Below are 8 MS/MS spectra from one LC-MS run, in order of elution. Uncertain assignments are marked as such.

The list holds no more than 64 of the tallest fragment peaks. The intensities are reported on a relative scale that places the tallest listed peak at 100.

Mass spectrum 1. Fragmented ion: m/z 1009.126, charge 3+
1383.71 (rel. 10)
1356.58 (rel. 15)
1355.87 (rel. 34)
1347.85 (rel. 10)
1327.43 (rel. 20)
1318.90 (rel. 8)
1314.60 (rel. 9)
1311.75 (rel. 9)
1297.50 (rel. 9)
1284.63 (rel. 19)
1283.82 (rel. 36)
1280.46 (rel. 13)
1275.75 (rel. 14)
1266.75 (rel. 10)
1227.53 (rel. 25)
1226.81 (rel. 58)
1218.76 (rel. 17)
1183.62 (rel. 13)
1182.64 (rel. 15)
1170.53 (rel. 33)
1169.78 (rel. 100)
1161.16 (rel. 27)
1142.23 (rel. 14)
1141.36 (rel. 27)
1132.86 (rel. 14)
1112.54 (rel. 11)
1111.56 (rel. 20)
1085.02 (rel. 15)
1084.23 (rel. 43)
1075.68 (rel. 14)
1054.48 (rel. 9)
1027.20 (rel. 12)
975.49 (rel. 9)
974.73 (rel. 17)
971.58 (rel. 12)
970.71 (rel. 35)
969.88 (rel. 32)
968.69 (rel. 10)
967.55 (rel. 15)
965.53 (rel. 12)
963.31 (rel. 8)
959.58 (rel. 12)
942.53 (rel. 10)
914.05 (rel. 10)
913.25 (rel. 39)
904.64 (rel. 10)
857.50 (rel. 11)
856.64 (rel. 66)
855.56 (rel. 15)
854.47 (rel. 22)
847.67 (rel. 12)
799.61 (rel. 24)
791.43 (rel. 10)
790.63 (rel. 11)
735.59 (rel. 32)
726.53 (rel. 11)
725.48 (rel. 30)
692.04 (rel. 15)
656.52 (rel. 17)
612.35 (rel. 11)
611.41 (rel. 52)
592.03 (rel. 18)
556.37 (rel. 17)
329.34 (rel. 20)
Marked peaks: y3 (329.34), y11^2 or b7-H2O (556.37), y12^2 (592.03), y6 (611.41), y6 13C (612.35), y13^2 (656.52), y14^2 (692.04), y7 (725.48), y7 13C (726.53), y15^2 (735.59), y16-H2O^2 (790.63), y16^2 (799.61), y8 (854.47), y8 13C (855.56), y17^2 (856.64), y18^2 (913.25), y9 (967.55), y9 13C (968.69), y19^2 (969.88), y20^2 (1027.20), y10 (1054.48), y21^2 (1084.23), y11 (1111.56), y11 13C (1112.54), y22^2 (1141.36), y23^2 (1169.78), y12 (1182.64), y12 13C (1183.62), y24^2 (1226.81), y25^2 (1283.82), y13 (1311.75), b14 (1314.60), y26^2 (1327.43), y27^2 (1355.87)
Leading candidate: GGSNGSNNGNNNNLNQSAEAGSIENPGKPGR
Estimated confidence: near certain, 99%
PTMs: none | From protein: Interference hedgehog (ihog, Q9VM64) | Protein's organism: Drosophila melanogaster | Cleavage: one end was not made by the enzyme

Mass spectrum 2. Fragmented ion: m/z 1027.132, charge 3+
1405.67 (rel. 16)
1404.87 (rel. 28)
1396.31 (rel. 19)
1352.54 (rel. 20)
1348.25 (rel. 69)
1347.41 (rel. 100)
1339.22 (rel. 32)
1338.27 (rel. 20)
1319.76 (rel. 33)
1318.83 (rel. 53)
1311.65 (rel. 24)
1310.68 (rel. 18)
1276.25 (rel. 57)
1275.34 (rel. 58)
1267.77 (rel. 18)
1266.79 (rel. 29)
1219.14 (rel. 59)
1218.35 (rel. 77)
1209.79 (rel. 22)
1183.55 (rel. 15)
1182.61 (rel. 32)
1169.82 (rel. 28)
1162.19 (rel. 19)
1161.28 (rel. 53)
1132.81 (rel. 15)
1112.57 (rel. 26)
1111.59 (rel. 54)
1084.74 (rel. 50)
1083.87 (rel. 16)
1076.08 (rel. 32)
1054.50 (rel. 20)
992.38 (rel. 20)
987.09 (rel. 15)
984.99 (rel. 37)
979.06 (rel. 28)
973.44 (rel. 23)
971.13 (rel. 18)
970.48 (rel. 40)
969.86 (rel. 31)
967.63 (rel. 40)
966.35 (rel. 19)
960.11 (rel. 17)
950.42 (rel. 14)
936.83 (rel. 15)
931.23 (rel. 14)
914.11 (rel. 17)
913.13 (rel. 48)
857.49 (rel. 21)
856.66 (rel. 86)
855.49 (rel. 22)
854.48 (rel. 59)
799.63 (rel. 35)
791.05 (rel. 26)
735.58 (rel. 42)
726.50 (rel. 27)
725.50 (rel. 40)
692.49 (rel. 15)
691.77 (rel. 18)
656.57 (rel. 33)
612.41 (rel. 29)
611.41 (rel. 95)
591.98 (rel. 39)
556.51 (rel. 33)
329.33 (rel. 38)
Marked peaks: y3 (329.33), y11^2 (556.51), y12^2 (591.98), y6 (611.41), y6 13C (612.41), y13^2 (656.57), y7 (725.50), y15^2 (735.58), y16^2 (799.63), y8 (854.48), y8 13C (855.49), y17^2 (856.66), y18^2 (913.13), y28^3 (936.83), y9 (967.63), y19^2 (970.48), b21^2 (984.99), y10 (1054.50), y11 (1111.59), y11 13C (1112.57), y22^2 (1132.81), y23^2 (1161.28), y12 (1182.61), y12 13C (1183.55), y24^2 (1218.35), y25^2 (1275.34), y13 (1311.65), y26^2 (1318.83), y27-H2O^2 (1338.27), y27^2 (1347.41)
Leading candidate: AGGSNGSNNGN(-17.03)NNNLNQSAEAGSIENPGKPGR
Estimated confidence: long shot, 30%
Could also be: AGGSNGSNNGNN(-17.03)NNLNQSAEAGSIENPGKPGR, long shot, 15%; AGGSNGSNNGNNN(-17.03)NLNQSAEAGSIENPGKPGR, long shot, 15%; AGGSNGSNNGNNNN(-17.03)LNQSAEAGSIENPGKPGR, long shot, 5%

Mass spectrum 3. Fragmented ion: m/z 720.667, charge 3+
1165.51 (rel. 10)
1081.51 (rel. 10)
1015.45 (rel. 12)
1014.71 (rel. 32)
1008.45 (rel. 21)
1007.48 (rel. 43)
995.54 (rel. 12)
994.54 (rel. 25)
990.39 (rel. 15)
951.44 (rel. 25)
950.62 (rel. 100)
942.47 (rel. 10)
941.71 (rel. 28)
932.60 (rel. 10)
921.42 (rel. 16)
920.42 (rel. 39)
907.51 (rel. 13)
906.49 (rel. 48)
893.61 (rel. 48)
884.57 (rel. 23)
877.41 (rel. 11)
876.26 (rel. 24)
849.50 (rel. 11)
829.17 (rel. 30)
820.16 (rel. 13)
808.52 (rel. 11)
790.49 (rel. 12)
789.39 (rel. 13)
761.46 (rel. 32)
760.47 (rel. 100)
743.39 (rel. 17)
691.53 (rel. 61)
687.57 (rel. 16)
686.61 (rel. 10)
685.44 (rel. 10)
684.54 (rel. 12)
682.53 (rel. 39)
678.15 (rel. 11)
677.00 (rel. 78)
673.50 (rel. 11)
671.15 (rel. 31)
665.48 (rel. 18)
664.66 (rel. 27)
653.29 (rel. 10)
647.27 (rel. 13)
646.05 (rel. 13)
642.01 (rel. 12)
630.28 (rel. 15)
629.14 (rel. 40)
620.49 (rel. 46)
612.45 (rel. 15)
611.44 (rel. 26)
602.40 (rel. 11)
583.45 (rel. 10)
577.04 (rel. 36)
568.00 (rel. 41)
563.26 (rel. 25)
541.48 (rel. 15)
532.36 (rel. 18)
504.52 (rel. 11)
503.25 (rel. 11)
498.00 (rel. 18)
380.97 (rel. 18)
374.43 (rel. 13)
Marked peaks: y6^2 (380.97), b11^2 (498.00), y4 (503.25), b12-H2O^2 (532.36), b12^2 (541.48), b13-H2O^2 (568.00), b13^2 (577.04), y10^2 (583.45), b14-H2O^2 (611.44), b14^2 (620.49), b15-H2O^2 (691.53), y6-NH3 (743.39), y6 (760.47), y6 13C (761.46), b9 (808.52), b17^2 (829.17), b18^2 (893.61), y7 (920.42), y7 13C (921.42), b19^2 (950.62), b11 (994.54), b11 13C (995.54), y8 (1007.48), y8 13C (1008.45), b20^2 (1014.71), b12 (1081.51), y10 (1165.51)
Leading candidate: AIHAAVTGSGESASC(+57.02)PC(+57.02)ENKL via the M+1 peak
Estimated confidence: near certain, 99%
PTMs: carbamidomethylation on C15 and carbamidomethylation on C17 | From protein: Aspartate aminotransferase, cytoplasmic (Got1, A1ZAA5) | Protein's organism: Drosophila melanogaster

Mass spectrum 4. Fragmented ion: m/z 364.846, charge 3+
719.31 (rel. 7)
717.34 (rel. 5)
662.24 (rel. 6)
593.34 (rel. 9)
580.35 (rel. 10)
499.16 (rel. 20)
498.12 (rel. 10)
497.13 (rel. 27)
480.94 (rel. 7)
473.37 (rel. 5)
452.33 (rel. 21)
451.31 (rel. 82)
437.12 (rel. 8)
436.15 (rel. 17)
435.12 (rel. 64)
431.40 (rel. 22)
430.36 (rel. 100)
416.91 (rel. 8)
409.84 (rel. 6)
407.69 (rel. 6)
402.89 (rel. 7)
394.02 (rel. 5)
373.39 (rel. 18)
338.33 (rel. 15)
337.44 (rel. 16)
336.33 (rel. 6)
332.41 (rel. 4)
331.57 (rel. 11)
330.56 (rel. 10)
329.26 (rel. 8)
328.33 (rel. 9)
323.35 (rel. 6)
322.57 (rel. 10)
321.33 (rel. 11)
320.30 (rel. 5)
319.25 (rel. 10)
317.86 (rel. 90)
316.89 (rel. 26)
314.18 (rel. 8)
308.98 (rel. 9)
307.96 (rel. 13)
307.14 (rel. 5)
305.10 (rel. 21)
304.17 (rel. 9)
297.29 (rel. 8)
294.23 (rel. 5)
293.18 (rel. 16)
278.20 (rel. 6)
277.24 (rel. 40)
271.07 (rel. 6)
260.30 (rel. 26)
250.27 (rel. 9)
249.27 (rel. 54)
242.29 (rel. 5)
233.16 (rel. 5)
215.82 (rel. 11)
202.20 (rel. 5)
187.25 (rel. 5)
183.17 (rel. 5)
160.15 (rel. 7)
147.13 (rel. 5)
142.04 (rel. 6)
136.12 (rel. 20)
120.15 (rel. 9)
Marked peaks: imm Y (136.12), y1 (147.13), y4^2 (215.82), y2-H2O (242.29), y2 (260.30), y5^2 (297.29), b5^2 (331.57), y3 (373.39), b7^2 (416.91), y4 (430.36), y4 13C (431.40), b8^2 (473.37), y8^2 (480.94), b4 (499.16), y5 (593.34), b5 (662.24), b6 (719.31)
Leading candidate: MHDDYGLLK via the M+1 peak
Estimated confidence: near certain, 98%
PTMs: none

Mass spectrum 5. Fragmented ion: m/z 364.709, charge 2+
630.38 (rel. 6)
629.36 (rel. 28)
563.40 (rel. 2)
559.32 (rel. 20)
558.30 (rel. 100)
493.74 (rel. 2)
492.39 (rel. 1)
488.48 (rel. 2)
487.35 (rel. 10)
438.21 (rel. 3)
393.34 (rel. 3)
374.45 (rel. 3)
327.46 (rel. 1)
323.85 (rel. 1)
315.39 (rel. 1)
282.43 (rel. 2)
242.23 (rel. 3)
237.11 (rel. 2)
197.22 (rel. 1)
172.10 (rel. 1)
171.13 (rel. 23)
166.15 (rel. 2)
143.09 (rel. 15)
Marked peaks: a2 (143.09), y1 (166.15), b2 (171.13), y2 (237.11), b3 (242.23), y4 (487.35), y4 13C (488.48), b5 (492.39), y5 (558.30), y5 13C (559.32), b6 (563.40), y6 (629.36), y6 13C (630.38)
Leading candidate: VAALHAF
Estimated confidence: near certain, 99%
PTMs: none | Cleavage: one end was not made by the enzyme

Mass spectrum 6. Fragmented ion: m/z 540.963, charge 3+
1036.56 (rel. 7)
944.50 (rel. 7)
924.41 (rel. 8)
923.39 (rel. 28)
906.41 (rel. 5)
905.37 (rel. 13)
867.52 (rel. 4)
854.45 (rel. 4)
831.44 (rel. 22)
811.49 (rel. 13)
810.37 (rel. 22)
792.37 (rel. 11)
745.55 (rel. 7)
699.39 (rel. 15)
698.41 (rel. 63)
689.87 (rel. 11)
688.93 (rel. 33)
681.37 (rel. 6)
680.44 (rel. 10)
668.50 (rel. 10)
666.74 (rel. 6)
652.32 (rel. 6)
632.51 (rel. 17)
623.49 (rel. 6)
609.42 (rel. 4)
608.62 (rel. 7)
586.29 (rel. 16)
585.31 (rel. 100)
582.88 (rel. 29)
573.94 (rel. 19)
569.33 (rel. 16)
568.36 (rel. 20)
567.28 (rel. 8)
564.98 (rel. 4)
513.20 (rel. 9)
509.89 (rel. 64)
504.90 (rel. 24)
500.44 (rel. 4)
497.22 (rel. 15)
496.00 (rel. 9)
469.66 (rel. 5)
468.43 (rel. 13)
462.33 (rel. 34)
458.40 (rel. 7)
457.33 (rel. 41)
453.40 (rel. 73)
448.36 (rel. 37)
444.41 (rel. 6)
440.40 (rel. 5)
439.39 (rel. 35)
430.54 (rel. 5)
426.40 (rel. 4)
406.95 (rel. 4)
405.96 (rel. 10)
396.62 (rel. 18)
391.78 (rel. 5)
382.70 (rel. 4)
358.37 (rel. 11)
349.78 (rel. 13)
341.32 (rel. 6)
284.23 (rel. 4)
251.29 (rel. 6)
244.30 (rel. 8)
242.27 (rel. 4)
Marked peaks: y2 (244.30), y6^2 (349.78), b8^2 (405.96), b9-H2O^2 (453.40), y4 (457.33), y4 13C (458.40), b9^2 (462.33), b10-H2O^2 (509.89), y5-H2O (567.28), y5-NH3 (568.36), b11-H2O^2 (573.94), b11^2 (582.88), y5 (585.31), y5 13C (586.29), b12^2 (632.51), b6 (652.32), y6-H2O or b13-H2O^2 (680.44), y6 (698.41), y6 13C (699.39), b8-H2O (792.37), b8 (810.37), b9 (923.39), b9 13C (924.41), b10 (1036.56)
Leading candidate: LGEH(+57.02)SAGTLLQVNPK
Estimated confidence: toss-up, 40%
Could also be: LGE(+57.02)HSAGTLLQVNPK, long shot, 30%

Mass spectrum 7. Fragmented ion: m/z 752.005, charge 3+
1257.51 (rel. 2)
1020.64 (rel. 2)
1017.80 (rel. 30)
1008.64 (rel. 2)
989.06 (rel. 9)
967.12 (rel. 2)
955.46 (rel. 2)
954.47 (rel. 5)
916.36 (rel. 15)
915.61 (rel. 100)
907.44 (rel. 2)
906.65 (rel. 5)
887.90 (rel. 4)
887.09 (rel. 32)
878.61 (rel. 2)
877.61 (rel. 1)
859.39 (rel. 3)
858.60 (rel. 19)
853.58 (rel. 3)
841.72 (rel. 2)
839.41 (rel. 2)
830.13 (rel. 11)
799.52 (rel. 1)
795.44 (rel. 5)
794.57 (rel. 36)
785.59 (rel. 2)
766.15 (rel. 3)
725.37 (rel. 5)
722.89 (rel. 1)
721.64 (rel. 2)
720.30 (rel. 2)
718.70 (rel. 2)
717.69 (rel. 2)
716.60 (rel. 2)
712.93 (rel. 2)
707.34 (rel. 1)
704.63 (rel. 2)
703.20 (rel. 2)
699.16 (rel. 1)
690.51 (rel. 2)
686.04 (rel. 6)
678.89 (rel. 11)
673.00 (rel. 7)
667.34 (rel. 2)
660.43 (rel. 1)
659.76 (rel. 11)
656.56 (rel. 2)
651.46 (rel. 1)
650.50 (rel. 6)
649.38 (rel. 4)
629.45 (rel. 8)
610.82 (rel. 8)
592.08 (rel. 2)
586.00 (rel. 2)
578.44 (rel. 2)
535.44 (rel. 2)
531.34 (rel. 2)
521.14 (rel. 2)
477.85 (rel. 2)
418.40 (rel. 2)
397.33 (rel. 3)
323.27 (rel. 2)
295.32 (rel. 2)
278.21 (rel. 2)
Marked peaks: b3 (278.21), y8^2 (477.85), y4 (531.34), y9^2 (535.44), y18^3 (610.82), y11^2 (629.45), b8-H2O (649.38), y19^3 (659.76), b8 (667.34), y20^3 (678.89), y12^2 (686.04), y5 (725.37), y13^2 (766.15), y14^2 (794.57), y15^2 (830.13), y16^2 (858.60), y17^2 (887.09), y18^2 (915.61), y8 (954.47), y8 13C (955.46), y19^2 (989.06), y20^2 (1017.80)
Leading candidate: GYGFGGGAGC(+57.02)LSTDTGAH(+57.02)LNRE
Estimated confidence: likely, 80%
Could also be: GYGFGGGAGC(+57.02)LSTDTGAHLNRE(+57.02), long shot, 5%
From protein: Muscle LIM protein 1 (Mlp60A, P53777) | Protein's organism: Drosophila melanogaster

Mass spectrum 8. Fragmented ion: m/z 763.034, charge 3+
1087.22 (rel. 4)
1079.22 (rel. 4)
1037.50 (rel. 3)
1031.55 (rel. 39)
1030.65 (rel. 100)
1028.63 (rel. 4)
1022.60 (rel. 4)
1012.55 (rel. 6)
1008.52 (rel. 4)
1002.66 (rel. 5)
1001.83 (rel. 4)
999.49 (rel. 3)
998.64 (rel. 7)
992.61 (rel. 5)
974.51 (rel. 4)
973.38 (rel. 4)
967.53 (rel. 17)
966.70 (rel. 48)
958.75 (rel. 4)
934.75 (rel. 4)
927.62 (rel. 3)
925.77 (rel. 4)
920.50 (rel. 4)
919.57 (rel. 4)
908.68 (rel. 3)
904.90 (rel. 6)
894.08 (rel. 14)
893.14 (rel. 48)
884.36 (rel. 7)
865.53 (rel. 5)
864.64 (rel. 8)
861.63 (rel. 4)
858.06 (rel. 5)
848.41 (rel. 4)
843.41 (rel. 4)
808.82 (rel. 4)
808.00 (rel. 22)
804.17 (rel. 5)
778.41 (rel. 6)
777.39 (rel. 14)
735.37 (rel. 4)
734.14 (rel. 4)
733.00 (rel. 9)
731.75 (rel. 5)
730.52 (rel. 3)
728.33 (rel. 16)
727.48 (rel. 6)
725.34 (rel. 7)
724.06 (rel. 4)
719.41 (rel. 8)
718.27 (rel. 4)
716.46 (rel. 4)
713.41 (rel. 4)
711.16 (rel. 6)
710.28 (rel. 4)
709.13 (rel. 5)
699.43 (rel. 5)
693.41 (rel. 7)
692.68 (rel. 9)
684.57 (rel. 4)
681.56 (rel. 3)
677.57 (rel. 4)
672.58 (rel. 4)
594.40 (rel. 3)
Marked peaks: y13^2 (692.68), y7 (777.39), y7 13C (778.41), y15^2 (808.00), y17^2 (893.14), y18^2 (966.70), y20^2 (1030.65)
Leading candidate: LIGAFGLTEPNHGSDPAGM(+15.99)ETR via the M+1 peak
Estimated confidence: near certain, 98%
PTMs: oxidation on M19 | From protein: glutaryl-CoA dehydrogenase (ETF) (152078_at, Q9VMC6) | Protein's organism: Drosophila melanogaster

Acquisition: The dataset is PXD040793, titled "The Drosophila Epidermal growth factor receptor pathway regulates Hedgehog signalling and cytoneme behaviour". The sample is from Drosophila melanogaster. The peptides come from proteins digested with trypsin. These are CID spectra acquired on LTQ Orbitrap Velos. MS2 resolution: low (0.5 m/z tolerance).